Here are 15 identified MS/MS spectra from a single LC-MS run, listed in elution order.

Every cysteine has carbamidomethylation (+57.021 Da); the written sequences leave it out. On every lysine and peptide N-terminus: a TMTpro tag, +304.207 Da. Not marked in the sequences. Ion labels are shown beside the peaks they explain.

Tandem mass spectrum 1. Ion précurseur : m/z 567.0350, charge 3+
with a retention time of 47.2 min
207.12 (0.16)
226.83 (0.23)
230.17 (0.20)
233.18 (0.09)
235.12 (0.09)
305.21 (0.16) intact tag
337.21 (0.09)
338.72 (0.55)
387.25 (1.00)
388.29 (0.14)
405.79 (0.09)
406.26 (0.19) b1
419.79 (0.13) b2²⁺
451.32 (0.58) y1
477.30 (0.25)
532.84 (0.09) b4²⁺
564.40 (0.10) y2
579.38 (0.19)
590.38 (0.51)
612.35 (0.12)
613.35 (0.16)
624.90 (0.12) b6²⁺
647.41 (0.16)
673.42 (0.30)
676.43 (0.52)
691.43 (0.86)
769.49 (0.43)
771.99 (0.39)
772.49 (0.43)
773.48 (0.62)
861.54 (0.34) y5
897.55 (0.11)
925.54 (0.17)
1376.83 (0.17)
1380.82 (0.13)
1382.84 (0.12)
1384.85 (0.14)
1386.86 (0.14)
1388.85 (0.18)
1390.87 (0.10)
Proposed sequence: TKPEAIK (confidence 90%)
Chemical formula: C59[13C]21H138N12[15N]6O20 | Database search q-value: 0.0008 | Observed mass: 1698.083 Da

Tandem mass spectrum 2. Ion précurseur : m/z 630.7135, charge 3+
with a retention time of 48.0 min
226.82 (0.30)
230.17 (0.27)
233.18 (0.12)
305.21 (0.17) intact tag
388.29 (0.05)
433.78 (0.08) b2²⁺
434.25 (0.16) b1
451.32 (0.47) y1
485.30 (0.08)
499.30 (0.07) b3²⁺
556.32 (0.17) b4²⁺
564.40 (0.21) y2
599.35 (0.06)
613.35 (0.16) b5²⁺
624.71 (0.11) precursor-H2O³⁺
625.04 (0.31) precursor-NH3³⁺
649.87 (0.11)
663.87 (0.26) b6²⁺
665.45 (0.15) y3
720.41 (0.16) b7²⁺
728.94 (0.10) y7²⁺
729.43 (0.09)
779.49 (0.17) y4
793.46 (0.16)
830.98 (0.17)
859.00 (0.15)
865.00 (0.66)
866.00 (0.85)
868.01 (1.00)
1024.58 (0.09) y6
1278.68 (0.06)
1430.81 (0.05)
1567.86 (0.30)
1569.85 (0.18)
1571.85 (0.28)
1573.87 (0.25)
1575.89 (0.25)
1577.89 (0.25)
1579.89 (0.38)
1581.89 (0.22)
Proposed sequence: EKMNNTLK (confidence 99%)
Chemical formula: C64[13C]21H147N15[15N]6O23S | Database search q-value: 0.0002 | Observed mass: 1889.119 Da

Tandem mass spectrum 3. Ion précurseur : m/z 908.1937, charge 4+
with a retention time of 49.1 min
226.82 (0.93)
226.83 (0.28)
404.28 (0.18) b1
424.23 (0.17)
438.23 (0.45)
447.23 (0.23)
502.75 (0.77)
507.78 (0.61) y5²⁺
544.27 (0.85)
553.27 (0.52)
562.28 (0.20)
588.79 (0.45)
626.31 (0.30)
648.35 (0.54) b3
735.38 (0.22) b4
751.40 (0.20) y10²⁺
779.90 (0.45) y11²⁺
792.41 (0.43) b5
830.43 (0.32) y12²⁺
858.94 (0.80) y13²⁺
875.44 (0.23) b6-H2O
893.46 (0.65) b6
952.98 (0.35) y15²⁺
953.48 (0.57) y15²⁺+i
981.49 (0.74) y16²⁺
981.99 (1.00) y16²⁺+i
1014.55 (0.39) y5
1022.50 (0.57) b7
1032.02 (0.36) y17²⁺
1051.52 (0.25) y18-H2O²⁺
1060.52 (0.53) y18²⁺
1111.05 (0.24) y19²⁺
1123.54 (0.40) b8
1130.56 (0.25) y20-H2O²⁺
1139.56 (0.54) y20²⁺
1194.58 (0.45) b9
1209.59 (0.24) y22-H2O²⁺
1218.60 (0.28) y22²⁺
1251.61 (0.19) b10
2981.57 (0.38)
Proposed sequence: VEDSGTETAGTGTGTGSTGTGGTTIDYRDEK (confidence 99%)
Chemical formula: C136[13C]14H243N37[15N]4O62 | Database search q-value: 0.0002 | Observed mass: 3628.746 Da

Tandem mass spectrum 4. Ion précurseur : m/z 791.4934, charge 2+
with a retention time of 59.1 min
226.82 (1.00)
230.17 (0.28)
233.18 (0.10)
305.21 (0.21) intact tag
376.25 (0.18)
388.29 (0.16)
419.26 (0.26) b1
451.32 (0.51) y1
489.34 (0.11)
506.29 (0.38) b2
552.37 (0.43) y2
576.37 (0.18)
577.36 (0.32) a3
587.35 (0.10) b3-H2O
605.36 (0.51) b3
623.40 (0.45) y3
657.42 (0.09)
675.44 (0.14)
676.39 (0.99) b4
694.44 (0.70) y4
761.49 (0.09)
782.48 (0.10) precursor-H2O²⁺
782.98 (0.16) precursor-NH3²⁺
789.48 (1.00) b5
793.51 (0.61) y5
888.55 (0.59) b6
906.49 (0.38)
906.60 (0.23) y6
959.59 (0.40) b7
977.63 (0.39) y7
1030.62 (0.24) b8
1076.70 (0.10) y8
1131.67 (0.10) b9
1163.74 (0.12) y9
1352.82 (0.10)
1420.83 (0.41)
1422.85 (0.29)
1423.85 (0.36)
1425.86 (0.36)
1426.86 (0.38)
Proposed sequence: NSVAIVAATK (confidence 99%)
Chemical formula: C58[13C]14H126N14[15N]4O20 | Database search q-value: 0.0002 | Observed mass: 1580.972 Da

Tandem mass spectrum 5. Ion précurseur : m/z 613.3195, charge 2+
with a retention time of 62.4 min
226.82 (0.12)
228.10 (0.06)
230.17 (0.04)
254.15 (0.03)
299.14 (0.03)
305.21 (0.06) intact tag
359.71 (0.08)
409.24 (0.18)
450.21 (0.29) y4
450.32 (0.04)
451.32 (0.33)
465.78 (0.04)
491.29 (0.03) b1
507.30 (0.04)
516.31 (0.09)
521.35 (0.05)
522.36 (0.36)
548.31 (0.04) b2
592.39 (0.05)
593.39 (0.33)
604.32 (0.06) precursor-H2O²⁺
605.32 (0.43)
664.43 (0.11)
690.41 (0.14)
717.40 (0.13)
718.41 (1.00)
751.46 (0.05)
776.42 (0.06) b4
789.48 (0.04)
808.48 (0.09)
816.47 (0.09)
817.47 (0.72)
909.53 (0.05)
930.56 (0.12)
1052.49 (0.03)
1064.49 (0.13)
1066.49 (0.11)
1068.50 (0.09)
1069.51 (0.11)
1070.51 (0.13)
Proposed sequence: WGLDGSMR (confidence 90%)
Chemical formula: C47[13C]7H85N13[15N]2O15S | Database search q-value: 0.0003 | Observed mass: 1224.624 Da

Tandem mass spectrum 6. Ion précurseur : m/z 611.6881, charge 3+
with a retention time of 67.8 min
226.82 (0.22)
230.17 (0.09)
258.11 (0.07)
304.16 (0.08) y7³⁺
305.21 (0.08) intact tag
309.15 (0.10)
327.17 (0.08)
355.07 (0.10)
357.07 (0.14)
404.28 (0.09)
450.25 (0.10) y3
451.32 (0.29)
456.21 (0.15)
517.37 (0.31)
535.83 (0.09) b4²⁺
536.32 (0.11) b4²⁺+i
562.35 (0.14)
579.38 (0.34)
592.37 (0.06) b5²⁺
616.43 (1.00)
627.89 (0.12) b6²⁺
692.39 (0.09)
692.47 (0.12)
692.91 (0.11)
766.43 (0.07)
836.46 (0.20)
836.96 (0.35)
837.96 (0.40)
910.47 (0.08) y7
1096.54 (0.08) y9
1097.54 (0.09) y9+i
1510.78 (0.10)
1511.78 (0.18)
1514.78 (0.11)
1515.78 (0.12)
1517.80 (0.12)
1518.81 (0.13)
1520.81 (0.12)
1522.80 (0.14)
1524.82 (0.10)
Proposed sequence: KGEFLAEFQR (confidence 90%)
Chemical formula: C72[13C]14H135N17[15N]4O22 | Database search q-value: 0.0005 | Observed mass: 1832.042 Da

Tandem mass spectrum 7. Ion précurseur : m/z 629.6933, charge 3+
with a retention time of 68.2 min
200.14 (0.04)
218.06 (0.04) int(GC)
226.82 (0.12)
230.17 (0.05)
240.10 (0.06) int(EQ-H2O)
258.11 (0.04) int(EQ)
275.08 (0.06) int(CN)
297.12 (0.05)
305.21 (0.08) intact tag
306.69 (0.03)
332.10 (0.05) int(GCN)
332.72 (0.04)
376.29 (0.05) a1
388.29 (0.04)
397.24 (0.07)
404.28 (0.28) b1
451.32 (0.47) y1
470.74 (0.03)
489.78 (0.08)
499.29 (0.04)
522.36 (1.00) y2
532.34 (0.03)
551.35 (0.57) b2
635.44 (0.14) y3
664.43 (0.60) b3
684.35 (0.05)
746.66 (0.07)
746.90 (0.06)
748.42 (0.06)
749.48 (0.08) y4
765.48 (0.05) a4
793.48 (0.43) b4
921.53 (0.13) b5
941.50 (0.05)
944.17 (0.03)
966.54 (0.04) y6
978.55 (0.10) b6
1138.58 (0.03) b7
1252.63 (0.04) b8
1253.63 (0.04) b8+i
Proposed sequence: VFIEQGCNIAK (confidence 99%)
Chemical formula: C72[13C]14H141N17[15N]4O23S | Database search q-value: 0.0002 | Observed mass: 1886.058 Da

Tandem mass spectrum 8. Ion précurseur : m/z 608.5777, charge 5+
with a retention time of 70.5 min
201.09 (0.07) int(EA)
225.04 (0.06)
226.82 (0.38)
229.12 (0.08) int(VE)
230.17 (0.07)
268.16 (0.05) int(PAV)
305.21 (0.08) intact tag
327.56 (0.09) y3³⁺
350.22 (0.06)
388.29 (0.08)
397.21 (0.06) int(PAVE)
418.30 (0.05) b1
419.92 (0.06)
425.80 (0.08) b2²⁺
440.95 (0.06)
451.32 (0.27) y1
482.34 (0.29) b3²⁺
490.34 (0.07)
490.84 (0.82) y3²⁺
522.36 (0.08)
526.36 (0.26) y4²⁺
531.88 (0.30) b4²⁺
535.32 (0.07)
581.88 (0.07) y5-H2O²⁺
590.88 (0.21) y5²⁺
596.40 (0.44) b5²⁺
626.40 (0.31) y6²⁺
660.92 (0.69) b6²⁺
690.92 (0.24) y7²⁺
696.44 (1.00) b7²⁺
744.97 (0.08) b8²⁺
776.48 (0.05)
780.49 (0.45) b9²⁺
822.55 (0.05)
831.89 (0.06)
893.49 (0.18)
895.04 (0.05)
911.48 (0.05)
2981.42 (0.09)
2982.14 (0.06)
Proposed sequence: LKLVEEAPAVEAEAPKK (confidence 99%)
Chemical formula: C114[13C]28H240N24[15N]8O38 | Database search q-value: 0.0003 | Observed mass: 3037.852 Da

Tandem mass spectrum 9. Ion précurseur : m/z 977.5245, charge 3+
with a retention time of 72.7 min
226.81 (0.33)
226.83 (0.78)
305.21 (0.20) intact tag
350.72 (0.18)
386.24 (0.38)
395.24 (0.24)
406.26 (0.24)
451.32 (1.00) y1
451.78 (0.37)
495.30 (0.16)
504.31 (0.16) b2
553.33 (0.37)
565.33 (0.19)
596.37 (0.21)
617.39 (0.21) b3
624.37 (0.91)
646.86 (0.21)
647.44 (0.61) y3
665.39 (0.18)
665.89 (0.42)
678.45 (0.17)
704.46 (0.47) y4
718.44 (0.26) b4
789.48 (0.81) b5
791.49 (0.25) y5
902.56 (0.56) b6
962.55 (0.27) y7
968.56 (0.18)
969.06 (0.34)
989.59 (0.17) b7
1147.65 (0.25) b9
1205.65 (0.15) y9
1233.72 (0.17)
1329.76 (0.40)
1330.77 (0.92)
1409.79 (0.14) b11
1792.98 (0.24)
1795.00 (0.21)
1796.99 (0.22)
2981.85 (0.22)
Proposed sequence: AQLTAISGTYVGQMDQGNSGPVK (confidence 99%)
Chemical formula: C114[13C]14H210N30[15N]4O41S | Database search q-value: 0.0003 | Observed mass: 2929.552 Da

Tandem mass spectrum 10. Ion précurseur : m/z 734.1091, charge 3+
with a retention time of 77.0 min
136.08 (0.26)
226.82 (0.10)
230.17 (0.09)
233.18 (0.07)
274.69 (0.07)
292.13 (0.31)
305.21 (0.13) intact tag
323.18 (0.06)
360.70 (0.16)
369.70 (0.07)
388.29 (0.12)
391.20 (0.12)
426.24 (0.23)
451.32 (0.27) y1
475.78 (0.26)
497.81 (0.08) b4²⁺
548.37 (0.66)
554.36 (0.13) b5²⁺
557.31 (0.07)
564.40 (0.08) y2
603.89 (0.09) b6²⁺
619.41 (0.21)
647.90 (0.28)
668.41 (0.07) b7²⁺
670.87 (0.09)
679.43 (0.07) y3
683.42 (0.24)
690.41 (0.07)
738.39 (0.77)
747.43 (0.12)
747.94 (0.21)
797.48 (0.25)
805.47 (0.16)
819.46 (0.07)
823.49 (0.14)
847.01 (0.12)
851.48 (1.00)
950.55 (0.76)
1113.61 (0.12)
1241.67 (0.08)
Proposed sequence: DKAALVEWDLK (confidence 90%)
Chemical formula: C83[13C]21H169N17[15N]6O27 | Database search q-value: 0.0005 | Observed mass: 2199.305 Da
Looks chimeric with: TSSTGLVYQVVEAGKGEAPK, charge 4, m/z 734.18; its peaks: y2 548.37, y3 619.41, b5 738.39, y5 805.47, b6 851.48, b7 950.55, b8 1113.61, b9 1241.67

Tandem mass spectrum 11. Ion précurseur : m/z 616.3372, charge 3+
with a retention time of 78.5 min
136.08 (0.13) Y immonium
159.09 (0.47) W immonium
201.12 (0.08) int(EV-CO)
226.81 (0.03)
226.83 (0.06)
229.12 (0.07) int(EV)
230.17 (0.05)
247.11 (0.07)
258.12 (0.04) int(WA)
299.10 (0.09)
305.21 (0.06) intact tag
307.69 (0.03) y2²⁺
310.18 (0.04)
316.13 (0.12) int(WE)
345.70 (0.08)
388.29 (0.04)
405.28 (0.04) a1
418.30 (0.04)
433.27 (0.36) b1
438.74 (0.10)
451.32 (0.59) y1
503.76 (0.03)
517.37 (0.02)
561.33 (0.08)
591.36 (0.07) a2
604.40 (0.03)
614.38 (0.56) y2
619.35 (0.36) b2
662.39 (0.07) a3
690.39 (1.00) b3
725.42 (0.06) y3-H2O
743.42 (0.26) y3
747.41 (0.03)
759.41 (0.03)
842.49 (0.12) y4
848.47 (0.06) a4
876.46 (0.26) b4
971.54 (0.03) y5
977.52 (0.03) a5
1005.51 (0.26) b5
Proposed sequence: QWAWEVEYK (confidence 99%)
Chemical formula: C76[13C]14H129N15[15N]4O22 | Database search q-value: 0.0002 | Observed mass: 1845.990 Da

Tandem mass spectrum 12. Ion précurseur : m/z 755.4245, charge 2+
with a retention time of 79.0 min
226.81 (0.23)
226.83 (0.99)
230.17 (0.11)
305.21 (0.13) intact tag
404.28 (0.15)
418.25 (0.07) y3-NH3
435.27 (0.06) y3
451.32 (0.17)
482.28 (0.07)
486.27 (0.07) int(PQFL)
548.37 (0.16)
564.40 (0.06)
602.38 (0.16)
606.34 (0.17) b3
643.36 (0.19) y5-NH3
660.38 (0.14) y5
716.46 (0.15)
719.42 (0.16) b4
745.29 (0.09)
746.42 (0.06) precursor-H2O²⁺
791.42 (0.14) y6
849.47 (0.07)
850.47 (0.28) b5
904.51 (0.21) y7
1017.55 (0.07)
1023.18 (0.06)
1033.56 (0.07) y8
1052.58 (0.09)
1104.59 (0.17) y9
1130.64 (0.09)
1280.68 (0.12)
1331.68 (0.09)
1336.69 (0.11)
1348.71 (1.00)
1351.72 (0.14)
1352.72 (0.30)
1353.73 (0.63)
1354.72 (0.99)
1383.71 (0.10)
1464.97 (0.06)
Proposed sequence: TAEIMPQFLR (confidence 99%)
Chemical formula: C62[13C]7H113N15[15N]2O18S | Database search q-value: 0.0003 | Observed mass: 1508.834 Da

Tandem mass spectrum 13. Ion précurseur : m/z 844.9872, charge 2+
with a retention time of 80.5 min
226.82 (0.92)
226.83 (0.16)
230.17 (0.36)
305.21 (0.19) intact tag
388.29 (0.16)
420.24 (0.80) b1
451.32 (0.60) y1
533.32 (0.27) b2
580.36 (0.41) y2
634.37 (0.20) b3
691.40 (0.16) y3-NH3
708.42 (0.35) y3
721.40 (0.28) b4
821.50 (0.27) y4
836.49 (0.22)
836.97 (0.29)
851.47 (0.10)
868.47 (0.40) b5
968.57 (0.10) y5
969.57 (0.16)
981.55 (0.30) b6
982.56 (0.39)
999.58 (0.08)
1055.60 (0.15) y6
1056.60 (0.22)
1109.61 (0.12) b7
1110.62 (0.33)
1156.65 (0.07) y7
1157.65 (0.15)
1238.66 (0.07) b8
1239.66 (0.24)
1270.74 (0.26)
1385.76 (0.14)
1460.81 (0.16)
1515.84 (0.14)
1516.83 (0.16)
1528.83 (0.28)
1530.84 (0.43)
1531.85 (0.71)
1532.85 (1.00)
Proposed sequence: DLTSFLQEK (confidence 99%)
Chemical formula: C64[13C]14H127N13[15N]4O23 | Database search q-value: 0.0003 | Observed mass: 1687.960 Da

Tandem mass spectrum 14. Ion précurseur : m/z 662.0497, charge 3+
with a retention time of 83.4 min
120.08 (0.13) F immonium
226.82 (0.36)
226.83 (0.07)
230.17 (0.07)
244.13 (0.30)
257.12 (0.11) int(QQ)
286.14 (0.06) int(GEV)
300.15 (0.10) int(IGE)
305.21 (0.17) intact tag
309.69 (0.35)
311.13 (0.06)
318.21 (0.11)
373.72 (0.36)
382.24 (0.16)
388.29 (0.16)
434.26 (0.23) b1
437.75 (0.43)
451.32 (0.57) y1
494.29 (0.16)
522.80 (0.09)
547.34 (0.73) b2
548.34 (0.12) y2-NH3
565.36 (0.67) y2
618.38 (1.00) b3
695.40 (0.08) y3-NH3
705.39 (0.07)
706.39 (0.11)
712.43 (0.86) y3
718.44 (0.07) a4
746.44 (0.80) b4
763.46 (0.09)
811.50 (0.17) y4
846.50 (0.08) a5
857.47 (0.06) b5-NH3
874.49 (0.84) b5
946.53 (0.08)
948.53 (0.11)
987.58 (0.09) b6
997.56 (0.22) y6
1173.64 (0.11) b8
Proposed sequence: ELAQQIGEVFNK (confidence 99%)
Chemical formula: C77[13C]14H148N18[15N]4O26 | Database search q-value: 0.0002 | Observed mass: 1983.127 Da

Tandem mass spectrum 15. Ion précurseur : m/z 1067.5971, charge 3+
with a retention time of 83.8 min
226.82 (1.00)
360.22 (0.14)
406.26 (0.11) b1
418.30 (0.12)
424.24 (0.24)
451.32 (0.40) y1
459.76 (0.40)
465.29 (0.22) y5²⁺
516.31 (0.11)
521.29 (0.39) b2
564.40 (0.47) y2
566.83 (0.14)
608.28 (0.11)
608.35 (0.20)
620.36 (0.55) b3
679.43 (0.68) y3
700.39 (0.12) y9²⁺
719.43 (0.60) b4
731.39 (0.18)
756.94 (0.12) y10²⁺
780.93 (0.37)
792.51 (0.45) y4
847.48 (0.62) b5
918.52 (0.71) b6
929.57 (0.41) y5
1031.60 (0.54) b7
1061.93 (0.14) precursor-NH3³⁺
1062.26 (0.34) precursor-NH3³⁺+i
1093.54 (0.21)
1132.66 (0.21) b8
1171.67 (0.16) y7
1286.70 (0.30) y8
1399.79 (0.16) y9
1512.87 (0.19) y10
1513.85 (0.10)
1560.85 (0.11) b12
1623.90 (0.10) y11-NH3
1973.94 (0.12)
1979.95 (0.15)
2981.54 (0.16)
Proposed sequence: TDVVQALTTNNVQLIDNQHIDLK (confidence 99%)
Chemical formula: C127[13C]14H236N34[15N]4O45 | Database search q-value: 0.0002 | Observed mass: 3199.769 Da

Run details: Organism(s): Bdellovibrio bacteriovorus HD100. The sample: strain: HD100 and K-12 MG1655; material: cell pellet; genotype: wild type; medium: Ca/HEPES buffer. The digest was prepared with trypsin. MS used: Orbitrap Fusion Lumos.